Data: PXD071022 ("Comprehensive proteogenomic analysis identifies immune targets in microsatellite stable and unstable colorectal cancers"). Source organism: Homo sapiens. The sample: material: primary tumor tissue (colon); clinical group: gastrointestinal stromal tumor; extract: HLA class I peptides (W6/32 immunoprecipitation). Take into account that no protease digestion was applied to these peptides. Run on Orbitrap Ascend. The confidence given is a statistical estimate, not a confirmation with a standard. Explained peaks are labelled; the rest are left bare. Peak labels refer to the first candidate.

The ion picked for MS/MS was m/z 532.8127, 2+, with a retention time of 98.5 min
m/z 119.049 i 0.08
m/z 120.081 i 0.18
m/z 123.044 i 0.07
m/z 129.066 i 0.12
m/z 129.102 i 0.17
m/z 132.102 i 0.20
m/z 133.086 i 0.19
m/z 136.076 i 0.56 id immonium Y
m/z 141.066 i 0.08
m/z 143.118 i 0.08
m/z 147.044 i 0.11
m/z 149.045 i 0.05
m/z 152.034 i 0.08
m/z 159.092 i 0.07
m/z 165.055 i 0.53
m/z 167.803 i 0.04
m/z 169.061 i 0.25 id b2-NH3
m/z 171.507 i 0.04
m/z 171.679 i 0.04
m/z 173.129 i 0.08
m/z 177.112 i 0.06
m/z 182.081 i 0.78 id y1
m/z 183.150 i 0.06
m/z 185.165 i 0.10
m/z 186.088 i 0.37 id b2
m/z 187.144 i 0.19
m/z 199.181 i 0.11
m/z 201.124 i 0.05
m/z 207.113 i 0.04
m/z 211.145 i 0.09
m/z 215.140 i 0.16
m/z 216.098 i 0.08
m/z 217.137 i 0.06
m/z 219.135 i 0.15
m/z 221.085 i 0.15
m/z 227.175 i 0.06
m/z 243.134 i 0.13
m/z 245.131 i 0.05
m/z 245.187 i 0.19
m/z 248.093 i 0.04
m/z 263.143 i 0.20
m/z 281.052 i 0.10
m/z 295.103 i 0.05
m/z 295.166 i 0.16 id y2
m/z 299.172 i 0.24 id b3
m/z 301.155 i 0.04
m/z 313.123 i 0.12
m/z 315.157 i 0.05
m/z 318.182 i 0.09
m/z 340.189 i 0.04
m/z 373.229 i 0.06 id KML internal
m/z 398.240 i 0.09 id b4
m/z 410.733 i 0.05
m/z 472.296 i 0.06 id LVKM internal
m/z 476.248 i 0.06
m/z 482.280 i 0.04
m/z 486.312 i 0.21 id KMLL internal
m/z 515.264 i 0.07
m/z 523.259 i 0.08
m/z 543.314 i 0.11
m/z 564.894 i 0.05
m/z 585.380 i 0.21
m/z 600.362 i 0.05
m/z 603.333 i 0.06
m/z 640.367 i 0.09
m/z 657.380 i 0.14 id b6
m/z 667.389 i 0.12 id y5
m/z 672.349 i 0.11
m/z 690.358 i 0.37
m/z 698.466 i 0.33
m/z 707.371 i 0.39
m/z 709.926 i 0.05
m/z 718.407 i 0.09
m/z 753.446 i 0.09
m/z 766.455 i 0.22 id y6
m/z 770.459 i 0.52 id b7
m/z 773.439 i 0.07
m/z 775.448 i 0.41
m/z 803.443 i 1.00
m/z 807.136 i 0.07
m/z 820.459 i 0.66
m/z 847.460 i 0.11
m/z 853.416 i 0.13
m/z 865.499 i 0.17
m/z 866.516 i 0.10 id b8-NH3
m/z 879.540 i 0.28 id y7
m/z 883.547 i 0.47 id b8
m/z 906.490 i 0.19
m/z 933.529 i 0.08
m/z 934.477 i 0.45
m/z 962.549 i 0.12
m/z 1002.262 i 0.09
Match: GQLVKMLLY
Estimated probability: 0.99
Mods: none
Molecular formula: C50H85N11O12S
Calculated monoisotopic mass: 1063.6100 Da
Mass error: +0.8 ppm
Explained intensity: 31%
Bonds covered: 6 of 8
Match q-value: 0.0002
Observed mass: 1063.611 Da